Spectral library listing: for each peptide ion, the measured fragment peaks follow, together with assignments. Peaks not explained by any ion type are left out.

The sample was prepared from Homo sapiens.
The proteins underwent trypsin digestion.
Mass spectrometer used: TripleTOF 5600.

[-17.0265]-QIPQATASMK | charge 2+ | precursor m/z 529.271
833.434 110 = y8; 736.358 246 = y7
719.346 140 = y7-NH3; 718.364 67 = y7-H2O
608.315 361 = y6; 537.268 146 = y5
436.214 48 = y4; 417.216 1000 = y8++
408.696 110 = y8-NH3++; 408.203 47 = y8-H2O++
365.183 78 = y3; 347.177 49 = y3-H2O
278.152 49 = y2; 226.116 329 = int PQ
198.125 74 = int PQ-CO; 197.127 104 = a2
147.110 85 = y1; 86.094 97 = Imm-L/I
Est. probability: 99%

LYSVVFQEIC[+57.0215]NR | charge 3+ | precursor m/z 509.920
1065.505 198 = y8; 966.430 210 = y7
819.388 371 = y6; 802.345 249 = y6-NH3
691.320 1000 = y5; 673.310 128 = y5-H2O
562.334 99 = b5; 562.273 550 = y4
545.257 122 = y4-NH3; 544.309 229 = b5-H2O
449.200 598 = y3; 445.242 260 = b4-H2O
432.162 110 = y3-NH3; 401.181 108 = y6-H2O++
346.172 169 = b3-H2O; 289.161 181 = y2
277.153 221 = b2; 249.162 220 = a2
136.074 240 = Imm-Y; 120.081 721 = Imm-F
86.096 591 = Imm-L/I; 84.044 100 = Imm-E-H2O
Est. probability: 99%

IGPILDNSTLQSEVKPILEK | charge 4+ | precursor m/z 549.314
1170.673 203 = y10; 1042.604 695 = y9
1024.575 152 = b10; 850.960 292 = y15++
842.434 167 = y15-NH3++; 826.548 283 = y7
793.439 227 = y14++; 736.921 276 = y13++ 13C
736.413 195 = y13++; 727.481 436 = y6
723.416 170 = b7; 692.901 772 = y12++
642.388 1000 = y11++; 599.379 987 = y5
585.839 438 = y10++; 581.361 171 = y5-H2O
576.831 135 = y10-H2O++; 521.808 308 = y9++
494.333 200 = b5; 389.238 352 = y3
381.248 490 = b4; 268.170 564 = b3
258.150 232 = y2-H2O; 240.169 239 = a3
229.118 135 = int LD; 155.083 185 = int GP
147.112 132 = y1; 129.103 238 = y1-H2O
86.098 750 = Imm-L/I; 84.082 134 = Imm-K-NH3
Est. probability: 99%